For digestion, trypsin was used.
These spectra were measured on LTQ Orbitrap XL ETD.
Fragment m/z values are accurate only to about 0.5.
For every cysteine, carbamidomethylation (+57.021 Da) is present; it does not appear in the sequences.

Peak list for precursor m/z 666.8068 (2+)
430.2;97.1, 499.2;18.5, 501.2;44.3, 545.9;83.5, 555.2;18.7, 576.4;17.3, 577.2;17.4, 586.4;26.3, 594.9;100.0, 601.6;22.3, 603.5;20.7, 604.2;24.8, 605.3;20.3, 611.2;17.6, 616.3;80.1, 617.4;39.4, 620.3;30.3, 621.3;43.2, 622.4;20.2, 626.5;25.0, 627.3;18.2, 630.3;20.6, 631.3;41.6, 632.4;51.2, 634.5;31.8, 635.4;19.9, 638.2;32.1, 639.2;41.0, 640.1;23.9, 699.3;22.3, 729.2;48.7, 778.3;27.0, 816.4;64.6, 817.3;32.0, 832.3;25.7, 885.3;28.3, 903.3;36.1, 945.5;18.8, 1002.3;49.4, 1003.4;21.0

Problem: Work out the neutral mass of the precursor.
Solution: That works out to 1331.599 Da: (m/z − 1.00728) × 2.

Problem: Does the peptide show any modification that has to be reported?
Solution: Modifications to report: none.

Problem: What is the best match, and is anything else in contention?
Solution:
  GSWGESLDAPADK [99%]

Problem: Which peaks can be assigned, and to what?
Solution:
430.2 y4
501.2 y5
616.3 y6
729.2 y7
816.4 y8
945.5 y9
1002.3 y10
594.9 y11^2
638.2 y12^2
604.2 b6
832.3 b8
903.3 b9
499.2 b5-18
699.3 b7-18
885.3 b9-18
617.4 y6 13C
817.3 y8 13C
1003.4 y10 13C

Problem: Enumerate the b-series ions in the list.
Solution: b6, b8 and b9.